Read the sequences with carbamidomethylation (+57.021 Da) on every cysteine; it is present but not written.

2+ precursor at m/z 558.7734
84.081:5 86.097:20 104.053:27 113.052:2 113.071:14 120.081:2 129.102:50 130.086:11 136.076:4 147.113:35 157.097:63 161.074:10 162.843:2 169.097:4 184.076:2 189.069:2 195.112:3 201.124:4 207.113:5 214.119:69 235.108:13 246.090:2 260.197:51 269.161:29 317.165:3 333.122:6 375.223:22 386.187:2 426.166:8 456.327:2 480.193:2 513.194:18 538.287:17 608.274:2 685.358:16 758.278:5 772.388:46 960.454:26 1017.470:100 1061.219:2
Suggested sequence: VGGMSFYDIK, 99%
Modifications: none | Calculated mass: 1115.5321 Da | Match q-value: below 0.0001 | Stretches of unproven order: none
Identified fragments: 84.08 imm(K-NH3); 86.10 imm(L/I); 104.05 imm(M); 120.08 imm(F); 129.10 a2; 130.09 y1-NH3; 136.08 imm(Y); 147.11 y1; 157.10 b2; 161.07 int. GM-CO; 189.07 int. GM; 207.11 int. SF-CO; 214.12 b3; 235.11 int. SF; 246.09 int. GGM; 260.20 y2; 333.12 int. GGMS; 375.22 y3; 426.17 int. FYD; 538.29 y4; 685.36 y5; 772.39 y6; 960.45 y8; 1017.47 y9

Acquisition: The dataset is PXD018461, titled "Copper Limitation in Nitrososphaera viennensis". Organism: Nitrososphaera viennensis EN76. Digestion enzyme: trypsin. Acquired on Q Exactive Plus. Processing: isotope clusters collapsed and converted to charge 1; other peaks left as measured.